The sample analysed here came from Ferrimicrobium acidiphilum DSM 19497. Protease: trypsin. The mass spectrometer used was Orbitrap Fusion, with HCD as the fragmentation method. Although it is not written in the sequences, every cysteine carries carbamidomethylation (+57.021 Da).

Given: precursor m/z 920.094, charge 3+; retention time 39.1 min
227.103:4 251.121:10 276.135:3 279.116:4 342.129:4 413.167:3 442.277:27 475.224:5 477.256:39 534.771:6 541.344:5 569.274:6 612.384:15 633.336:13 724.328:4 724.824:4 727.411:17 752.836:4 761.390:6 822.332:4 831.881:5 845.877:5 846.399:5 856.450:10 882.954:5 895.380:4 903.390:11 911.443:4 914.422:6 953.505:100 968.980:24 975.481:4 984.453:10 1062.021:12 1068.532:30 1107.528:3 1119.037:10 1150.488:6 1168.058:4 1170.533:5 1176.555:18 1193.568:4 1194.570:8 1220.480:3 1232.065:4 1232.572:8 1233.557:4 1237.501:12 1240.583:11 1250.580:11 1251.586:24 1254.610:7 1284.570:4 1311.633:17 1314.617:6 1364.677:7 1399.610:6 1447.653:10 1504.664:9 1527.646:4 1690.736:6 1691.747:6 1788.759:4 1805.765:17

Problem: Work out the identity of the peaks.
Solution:
442.277,y(4)+
541.344,y(5)+
612.384,y(6)+
727.411,y(7)+
856.450,y(8)+
953.505,y(9)+
477.256,y(9)++
1068.532,y(10)+
534.771,y(10)++
1254.610,y(11)+
1311.633,y(12)+
761.390,y(14)++
882.954,y(16)++
968.980,y(18)++
1062.021,y(19)++
1119.037,y(20)++
1176.555,y(21)++
1240.583,y(22)++
279.116,b(2)+
822.332,b(6)+
1237.501,b(10)+
1447.653,b(12)+
724.328,b(12)++
1504.664,b(13)+
752.836,b(13)++
1690.736,b(14)+
845.877,b(14)++
1805.765,b(15)+
903.390,b(15)++
1232.065,y(22)-NH3++
1220.480,b(10)-NH3+
1788.759,b(15)-NH3+
251.121,a(2)+
914.422,p-NH3+++
227.103,internal-PE
276.135,internal-FQ
342.129,internal-DPE
413.167,internal-PEDA
569.274,internal-PLGWD
724.824,b(12)++ 13C
1232.572,y(22)-NH3++ 13C
1691.747,b(14)+ 13C

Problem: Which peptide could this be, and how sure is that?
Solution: MFQDNWGDRSPLGWDPEDAVPVAR (99%)
Looks chimeric with: MLTEIGSMENVPDFVR (2+, m/z 919.44): b(4)+ 475.224, y(5)+ 633.336, y(10)+ 1193.568, y(11)+ 1250.580